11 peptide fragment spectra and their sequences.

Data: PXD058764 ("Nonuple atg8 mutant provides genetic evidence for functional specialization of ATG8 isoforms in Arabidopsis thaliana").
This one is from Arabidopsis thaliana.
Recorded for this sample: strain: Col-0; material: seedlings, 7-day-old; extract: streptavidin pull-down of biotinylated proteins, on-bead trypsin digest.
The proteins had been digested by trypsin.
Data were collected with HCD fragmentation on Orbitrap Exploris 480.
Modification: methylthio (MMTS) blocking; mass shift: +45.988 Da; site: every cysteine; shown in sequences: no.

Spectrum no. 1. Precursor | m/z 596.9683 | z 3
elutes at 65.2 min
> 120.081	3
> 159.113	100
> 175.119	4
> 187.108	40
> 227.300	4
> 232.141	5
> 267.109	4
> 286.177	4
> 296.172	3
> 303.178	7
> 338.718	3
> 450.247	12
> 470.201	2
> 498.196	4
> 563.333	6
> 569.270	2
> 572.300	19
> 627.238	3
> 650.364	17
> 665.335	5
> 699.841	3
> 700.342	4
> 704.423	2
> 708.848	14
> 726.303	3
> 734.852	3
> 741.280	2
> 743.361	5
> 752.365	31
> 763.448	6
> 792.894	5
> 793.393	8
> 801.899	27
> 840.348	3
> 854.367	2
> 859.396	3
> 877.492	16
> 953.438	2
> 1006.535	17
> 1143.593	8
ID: SVVSSGEHENLSLFAGR
Posterior probability: 0.99
Close rivals: -
Modifications: none
Share of listed intensity explained: 90%
Bond coverage: 14 of 16
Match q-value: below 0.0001
Annotation: y(1) (175.119), y(2) (232.141), y(3) (303.178), y(4) (450.247), y(5) (563.333), y(6) (650.364), y(7) (763.448), y(8) (877.492), y(9) (1006.535), y(10) (1143.593), y(10) 2+ (572.300), y(12) 2+ (665.335), y(13) 2+ (708.848), y(14) 2+ (752.365), y(15) 2+ (801.899), b(2) (187.108), b(3) (286.177), y(13)-H2O 2+ (699.841), y(13)-NH3 2+ (700.342), y(14)-H2O 2+ (743.361), y(15)-H2O 2+ (792.894), y(15)-NH3 2+ (793.393), a(2) (159.113), int EH (267.109), imm F (120.081)

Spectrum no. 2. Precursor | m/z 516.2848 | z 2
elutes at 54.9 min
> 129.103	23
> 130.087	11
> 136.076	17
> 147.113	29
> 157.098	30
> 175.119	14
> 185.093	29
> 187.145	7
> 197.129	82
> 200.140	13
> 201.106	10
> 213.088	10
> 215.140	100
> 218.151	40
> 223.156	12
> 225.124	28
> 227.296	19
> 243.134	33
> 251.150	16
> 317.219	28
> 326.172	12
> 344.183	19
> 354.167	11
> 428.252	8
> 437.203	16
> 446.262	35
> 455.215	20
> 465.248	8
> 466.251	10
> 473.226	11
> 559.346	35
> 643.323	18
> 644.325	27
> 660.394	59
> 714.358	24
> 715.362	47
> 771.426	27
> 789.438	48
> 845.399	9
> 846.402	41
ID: ELETLEVAK
Posterior probability: 0.99
Close rivals: -
Modifications: none
Share of listed intensity explained: 56%
Bond coverage: 7 of 8
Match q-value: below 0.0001
Annotation: y(1) (147.113), y(2) (218.151), y(3) (317.219), y(4) (446.262), y(5) (559.346), y(6) (660.394), y(7) (789.438), b(2) (243.134), b(4) (473.226), y(1)-H2O (129.103), y(1)-NH3 (130.087), y(2)-H2O (200.140), y(4)-H2O (428.252), y(7)-H2O (771.426), b(2)-H2O (225.124), b(3)-H2O (354.167), b(4)-H2O (455.215), a(2) (215.140), a(3) (344.183)

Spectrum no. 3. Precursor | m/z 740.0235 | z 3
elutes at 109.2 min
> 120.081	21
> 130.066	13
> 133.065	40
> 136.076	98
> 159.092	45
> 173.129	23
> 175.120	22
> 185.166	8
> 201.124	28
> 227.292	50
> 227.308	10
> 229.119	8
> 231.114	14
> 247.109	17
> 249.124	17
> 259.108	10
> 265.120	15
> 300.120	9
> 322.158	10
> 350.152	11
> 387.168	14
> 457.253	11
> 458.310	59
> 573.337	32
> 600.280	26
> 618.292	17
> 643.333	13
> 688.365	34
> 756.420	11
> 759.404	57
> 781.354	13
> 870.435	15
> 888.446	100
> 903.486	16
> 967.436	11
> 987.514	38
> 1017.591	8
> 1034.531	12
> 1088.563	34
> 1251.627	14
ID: EFQNVYWYTVEADDGIIR
Posterior probability: 0.99
Close rivals: -
Modifications: none
Share of listed intensity explained: 79%
Bond coverage: 11 of 17
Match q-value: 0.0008
Annotation: y(1) (175.120), y(4) (458.310), y(5) (573.337), y(6) (688.365), y(7) (759.404), y(8) (888.446), y(9) (987.514), y(10) (1088.563), y(11) (1251.627), b(5) (618.292), b(6) (781.354), b(7) (967.436), y(8)-H2O (870.435), b(2)-H2O (259.108), b(3)-H2O (387.168), b(5)-H2O (600.280), a(2) (249.124), int TV-CO (173.129), int TV (201.124), int VE (229.119), int YT-H2O (247.109), int YT (265.120), int YW-CO (322.158), int YW (350.152), imm F (120.081), imm Y (136.076), imm W (159.092)

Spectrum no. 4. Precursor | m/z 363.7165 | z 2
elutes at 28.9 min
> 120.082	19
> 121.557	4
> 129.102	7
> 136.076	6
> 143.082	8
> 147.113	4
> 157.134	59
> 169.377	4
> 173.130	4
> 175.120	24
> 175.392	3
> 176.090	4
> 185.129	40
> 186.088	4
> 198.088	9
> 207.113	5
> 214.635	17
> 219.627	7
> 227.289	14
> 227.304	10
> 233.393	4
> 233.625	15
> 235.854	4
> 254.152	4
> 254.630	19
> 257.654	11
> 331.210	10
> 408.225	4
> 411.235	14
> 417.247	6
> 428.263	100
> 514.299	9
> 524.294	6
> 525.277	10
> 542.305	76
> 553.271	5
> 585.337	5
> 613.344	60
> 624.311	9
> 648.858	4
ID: LANPGVR
Posterior probability: 0.99
Close rivals: -
Modifications: none
Share of listed intensity explained: 67%
Bond coverage: 5 of 6
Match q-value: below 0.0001
Annotation: y(1) (175.120), y(3) (331.210), y(4) (428.263), y(4) 2+ (214.635), y(5) (542.305), y(6) (613.344), b(2) (185.129), y(4)-NH3 (411.235), y(5)-NH3 (525.277), a(2) (157.134), int AN (186.088), int PGV (254.152)

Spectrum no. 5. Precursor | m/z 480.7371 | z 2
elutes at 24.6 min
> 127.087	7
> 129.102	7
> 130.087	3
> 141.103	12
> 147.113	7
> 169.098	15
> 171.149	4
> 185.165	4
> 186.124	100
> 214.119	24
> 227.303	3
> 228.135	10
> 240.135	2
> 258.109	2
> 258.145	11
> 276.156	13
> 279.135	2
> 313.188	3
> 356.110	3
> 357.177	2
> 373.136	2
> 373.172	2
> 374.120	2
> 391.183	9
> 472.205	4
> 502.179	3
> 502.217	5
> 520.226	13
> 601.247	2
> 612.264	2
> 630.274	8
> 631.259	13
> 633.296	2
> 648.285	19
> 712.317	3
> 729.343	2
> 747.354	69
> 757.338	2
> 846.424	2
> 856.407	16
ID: NVVQEDEK
Posterior probability: 0.99
Close rivals: -
Modifications: none
Share of listed intensity explained: 82%
Bond coverage: 7 of 7
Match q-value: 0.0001
Annotation: y(1) (147.113), y(2) (276.156), y(3) (391.183), y(4) (520.226), y(5) (648.285), y(6) (747.354), y(7) (846.424), b(2) (214.119), b(3) (313.188), y(1)-H2O (129.102), y(1)-NH3 (130.087), y(2)-H2O (258.145), y(3)-H2O (373.172), y(4)-H2O (502.217), y(5)-H2O (630.274), y(5)-NH3 (631.259), y(6)-H2O (729.343), a(2) (186.124), int VQ (228.135), int QE (258.109), int EDE-H2O (356.110), int VQE (357.177), int QED (373.136), int EDE (374.120), int VQED (472.205), int QEDE (502.179)

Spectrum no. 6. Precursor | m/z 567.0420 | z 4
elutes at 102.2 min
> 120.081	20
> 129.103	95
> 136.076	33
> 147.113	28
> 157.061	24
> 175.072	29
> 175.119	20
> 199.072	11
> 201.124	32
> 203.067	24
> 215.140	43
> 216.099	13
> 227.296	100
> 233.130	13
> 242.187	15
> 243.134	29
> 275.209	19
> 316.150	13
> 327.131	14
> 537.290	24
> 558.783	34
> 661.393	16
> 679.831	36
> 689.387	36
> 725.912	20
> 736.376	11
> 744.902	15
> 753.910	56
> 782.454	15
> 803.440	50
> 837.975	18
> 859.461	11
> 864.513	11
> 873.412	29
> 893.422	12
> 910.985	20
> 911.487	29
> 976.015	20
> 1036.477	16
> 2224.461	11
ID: SDLESQVESLREELICLKK
Posterior probability: 0.99
Close rivals: -
Modifications: only the fixed ones
Share of listed intensity explained: 41%
Bond coverage: 9 of 18
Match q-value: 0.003
Annotation: y(1) (147.113), y(2) (275.209), y(4) (537.290), y(11) 2+ (689.387), y(12) 2+ (753.910), y(13) 2+ (803.440), y(15) 2+ (910.985), b(2) (203.067), b(3) (316.150), y(1)-H2O (129.103), y(12)-H2O 2+ (744.902), a(2) (175.072), y(15) 2+ isotope (911.487)

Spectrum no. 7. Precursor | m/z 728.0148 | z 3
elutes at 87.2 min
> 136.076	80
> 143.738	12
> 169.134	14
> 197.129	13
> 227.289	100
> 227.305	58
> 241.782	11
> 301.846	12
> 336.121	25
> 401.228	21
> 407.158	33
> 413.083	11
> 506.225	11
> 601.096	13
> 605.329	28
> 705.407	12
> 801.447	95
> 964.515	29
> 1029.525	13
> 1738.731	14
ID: DGYAVVASDGPGEYPVITESR
Posterior probability: 0.90
Close rivals: -
Modifications: none
Share of listed intensity explained: 58%
Bond coverage: 6 of 20
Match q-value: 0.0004
Annotation: y(5) (605.329), y(7) (801.447), y(7) 2+ (401.228), y(8) (964.515), b(3) (336.121), b(4) (407.158), b(5) (506.225), int PV-CO (169.134), int PV (197.129), imm Y (136.076)

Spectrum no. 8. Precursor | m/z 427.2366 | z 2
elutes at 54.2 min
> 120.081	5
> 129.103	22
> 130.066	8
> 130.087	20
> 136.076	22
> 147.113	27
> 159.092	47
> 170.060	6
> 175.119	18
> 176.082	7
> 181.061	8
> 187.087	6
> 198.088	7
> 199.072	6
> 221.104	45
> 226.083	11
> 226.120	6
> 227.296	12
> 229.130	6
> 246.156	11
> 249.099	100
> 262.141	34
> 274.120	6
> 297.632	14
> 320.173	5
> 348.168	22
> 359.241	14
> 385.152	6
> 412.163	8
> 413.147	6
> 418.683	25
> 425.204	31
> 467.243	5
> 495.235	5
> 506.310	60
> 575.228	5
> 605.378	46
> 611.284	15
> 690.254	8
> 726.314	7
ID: (pyro)-QHVFLAR
Posterior probability: 0.99
Close rivals: -
Modifications: cyclisation to pyroglutamate on the N-terminus
Share of listed intensity explained: 47%
Bond coverage: 5 of 6
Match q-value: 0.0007
Annotation: y(1) (175.119), y(2) (246.156), y(3) (359.241), y(4) (506.310), y(5) (605.378), b(2) (249.099), b(3) (348.168), b(4) (495.235), y(2)-NH3 (229.130), a(2) (221.104), a(3) (320.173), a(4) (467.243), imm F (120.081)

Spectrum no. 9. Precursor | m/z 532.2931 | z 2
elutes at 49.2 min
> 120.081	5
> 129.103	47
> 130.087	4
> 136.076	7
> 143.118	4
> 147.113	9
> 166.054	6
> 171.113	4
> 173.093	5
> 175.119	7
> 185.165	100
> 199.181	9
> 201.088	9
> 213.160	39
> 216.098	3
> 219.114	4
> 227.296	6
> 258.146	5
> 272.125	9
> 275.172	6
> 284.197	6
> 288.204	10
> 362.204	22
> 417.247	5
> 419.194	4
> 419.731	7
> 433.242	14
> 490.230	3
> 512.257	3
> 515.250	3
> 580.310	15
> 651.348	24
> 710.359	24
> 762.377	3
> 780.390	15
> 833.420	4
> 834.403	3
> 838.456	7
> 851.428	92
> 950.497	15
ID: IVAEAFASQK
Posterior probability: 0.99
Close rivals: -
Modifications: none
Share of listed intensity explained: 83%
Bond coverage: 9 of 9
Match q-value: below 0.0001
Annotation: y(1) (147.113), y(2) (275.172), y(3) (362.204), y(4) (433.242), y(5) (580.310), y(6) (651.348), y(7) (780.390), y(8) (851.428), y(9) (950.497), b(2) (213.160), b(3) (284.197), y(1)-H2O (129.103), y(1)-NH3 (130.087), y(2)-NH3 (258.146), y(7)-H2O (762.377), y(8)-H2O (833.420), y(8)-NH3 (834.403), a(2) (185.165), int VA-CO (143.118), int VA (171.113), int AE-CO (173.093), int AE (201.088), int SQ (216.098), int AF (219.114), int AEA (272.125), int AEAF (419.194), imm F (120.081)

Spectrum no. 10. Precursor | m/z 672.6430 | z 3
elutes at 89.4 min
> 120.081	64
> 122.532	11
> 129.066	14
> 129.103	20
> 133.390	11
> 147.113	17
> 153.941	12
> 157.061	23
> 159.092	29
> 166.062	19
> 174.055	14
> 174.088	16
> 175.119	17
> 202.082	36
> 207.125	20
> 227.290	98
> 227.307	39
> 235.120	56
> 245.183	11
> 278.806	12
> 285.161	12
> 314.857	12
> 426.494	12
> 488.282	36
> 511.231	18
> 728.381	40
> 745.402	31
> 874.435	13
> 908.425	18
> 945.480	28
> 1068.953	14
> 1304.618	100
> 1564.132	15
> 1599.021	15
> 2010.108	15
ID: NSFEPHPMMAEAWEALR
Posterior probability: 0.90
Close rivals: -
Modifications: none
Share of listed intensity explained: 55%
Bond coverage: 7 of 16
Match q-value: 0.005
From protein: Alkaline/neutral invertase CINV1 (CINV1, Q9LQF2)
Location: 77-93
Annotation: y(1) (175.119), y(4) (488.282), y(6) (745.402), y(7) (874.435), y(8) (945.480), y(11) (1304.618), b(2) (202.082), y(6)-NH3 (728.381), a(2) (174.088), int PH-CO (207.125), int PH (235.120), int FEPH (511.231), imm F (120.081), imm W (159.092)

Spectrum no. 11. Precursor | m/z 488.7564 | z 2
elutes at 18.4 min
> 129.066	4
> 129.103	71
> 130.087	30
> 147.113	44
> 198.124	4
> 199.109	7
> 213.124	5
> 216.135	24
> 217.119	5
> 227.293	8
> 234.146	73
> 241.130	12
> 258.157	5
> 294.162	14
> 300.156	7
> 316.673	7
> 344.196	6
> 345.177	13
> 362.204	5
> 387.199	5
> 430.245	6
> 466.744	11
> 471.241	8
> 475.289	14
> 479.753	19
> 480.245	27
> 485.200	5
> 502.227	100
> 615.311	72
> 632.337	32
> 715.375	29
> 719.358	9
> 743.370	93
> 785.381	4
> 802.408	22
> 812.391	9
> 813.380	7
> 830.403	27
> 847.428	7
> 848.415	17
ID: TREDLQSK
Posterior probability: 0.99
Close rivals: -
Modifications: none
Share of listed intensity explained: 84%
Bond coverage: 6 of 7
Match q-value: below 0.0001
Annotation: y(1) (147.113), y(2) (234.146), y(3) (362.204), y(4) (475.289), y(6) (719.358), b(2) (258.157), b(3) (387.199), b(4) (502.227), b(5) (615.311), b(6) (743.370), b(7) (830.403), y(1)-H2O (129.103), y(1)-NH3 (130.087), y(2)-H2O (216.135), y(2)-NH3 (217.119), y(3)-H2O (344.196), y(3)-NH3 (345.177), b(2)-NH3 (241.130), b(4)-NH3 (485.200), b(7)-H2O (812.391), b(7)-NH3 (813.380), a(6) (715.375), a(7) (802.408), parent-H2O 2+ (479.753), parent-NH3 2+ (480.245)